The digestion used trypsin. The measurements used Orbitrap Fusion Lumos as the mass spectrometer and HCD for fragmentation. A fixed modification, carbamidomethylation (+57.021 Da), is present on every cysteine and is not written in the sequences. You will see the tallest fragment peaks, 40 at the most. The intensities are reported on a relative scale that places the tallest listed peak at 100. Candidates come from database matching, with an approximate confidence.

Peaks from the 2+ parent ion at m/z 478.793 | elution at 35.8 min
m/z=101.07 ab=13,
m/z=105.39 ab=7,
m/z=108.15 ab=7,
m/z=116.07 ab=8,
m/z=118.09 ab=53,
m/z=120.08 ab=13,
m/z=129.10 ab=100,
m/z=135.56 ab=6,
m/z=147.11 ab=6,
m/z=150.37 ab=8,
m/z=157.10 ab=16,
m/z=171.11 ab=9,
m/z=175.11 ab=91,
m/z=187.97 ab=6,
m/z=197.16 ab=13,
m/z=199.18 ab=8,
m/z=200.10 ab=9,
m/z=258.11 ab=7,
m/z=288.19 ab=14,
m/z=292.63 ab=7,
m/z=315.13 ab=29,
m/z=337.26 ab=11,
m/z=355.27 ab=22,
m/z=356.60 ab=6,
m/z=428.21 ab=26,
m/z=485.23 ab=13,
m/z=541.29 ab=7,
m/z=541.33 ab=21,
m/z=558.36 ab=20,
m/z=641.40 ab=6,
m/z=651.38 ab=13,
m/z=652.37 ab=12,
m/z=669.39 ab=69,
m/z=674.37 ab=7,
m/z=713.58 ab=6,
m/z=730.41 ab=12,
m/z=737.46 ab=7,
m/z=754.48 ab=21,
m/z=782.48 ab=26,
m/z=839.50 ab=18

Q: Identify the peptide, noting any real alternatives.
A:
1. KIIGEQLGV - 0.99

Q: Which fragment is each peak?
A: imm(Q) 101.07; y1 118.09; y2-H2O 157.10; int IG 171.11; y2 175.11; int EQ 258.11; y3 288.19; int GEQ 315.13; b3-H2O 337.26; b3 355.27; int IGEQ 428.21; b5 541.33; a6 641.40; b6-H2O 651.38; b6-NH3 652.37; b6 669.39; a7 754.48; b7 782.48; b8 839.50

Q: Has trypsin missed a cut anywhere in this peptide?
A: 1, C-terminal to K1.

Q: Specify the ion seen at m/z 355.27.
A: m/z: 355.27 | Ion: b3 | Description: the first 3 residues (KII), charge 1+

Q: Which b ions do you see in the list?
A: b3, b5, b6, b7 and b8.